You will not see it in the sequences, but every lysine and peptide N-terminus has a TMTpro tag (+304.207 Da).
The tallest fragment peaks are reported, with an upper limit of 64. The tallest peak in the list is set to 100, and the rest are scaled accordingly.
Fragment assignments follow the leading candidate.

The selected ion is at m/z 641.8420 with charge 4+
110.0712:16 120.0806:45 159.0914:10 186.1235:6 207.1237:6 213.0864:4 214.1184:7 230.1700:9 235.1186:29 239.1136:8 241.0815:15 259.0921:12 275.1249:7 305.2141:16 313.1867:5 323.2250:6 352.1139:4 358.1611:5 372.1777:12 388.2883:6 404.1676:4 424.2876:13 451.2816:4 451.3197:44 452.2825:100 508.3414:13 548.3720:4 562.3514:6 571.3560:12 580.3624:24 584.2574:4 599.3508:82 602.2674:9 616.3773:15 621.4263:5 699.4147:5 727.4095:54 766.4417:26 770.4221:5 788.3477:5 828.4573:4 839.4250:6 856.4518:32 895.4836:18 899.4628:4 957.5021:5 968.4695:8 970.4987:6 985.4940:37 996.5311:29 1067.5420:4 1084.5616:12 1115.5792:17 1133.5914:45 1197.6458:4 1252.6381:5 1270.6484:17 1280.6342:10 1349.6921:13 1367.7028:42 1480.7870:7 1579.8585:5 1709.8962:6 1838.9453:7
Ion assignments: 451.3197 (y1 +K), 580.3624 (y2 +E), 766.4417 (y3 +W), 895.4836 (y4 +E), 996.5311 (y5 +T), 1133.5914 (y6 +H), 1270.6484 (y7 +H), 1367.7028 (y8 +P), 1480.7870 (y9 +I), 1579.8585 (y10 +V), 452.2825 (b1 +F), 599.3508 (b2 +F), 727.4095 (b3 +Q), 856.4518 (b4 +E), 985.4940 (b5 +E), 1084.5616 (b6 +V), 1197.6458 (b7 +I), 562.3514 (y2-H2O), 1115.5792 (y6-H2O), 1252.6381 (y7-H2O), 1349.6921 (y8-H2O), 839.4250 (b4-NH3), 968.4695 (b5-NH3), 1067.5420 (b6-NH3), 424.2876 (a1), 571.3560 (a2), 699.4147 (a3), 828.4573 (a4), 957.5021 (a5), 207.1237 (int. PH-CO), 235.1186 (int. PH), 239.1136 (int. HT), 241.0815 (int. EE-H2O), 259.0921 (int. EE), 275.1249 (int. HH), 358.1611 (int. EEV), 372.1777 (int. PHH), 602.2674 (int. PHHTE), 788.3477 (int. PHHTEW), 110.0712 (imm H), 120.0806 (imm F), 159.0914 (imm W), 305.2141 (whole tag)
Suggested sequence: FFQEEVIPHHTEWEK - 0.99
PTMs: only the fixed ones
Theoretical neutral mass: 2563.3357 Da
Mass error: +1.3 ppm
Matched intensity: 86%
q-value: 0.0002
Source protein: Long-chain specific acyl-CoA dehydrogenase, mitochondrial (Acadl, P51174)
Organism: Mus musculus
Measured neutral mass: 2563.339 Da
Order not shown by the fragments: none

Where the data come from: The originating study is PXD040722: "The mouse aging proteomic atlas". The sample derives from Mus musculus. Sample details: strain: C57BL/6J; genotype: wild type; mixed in run: ages 6, 15, 24 and 30 months. Digestion was done with trypsin. Instrument: Orbitrap Fusion Lumos.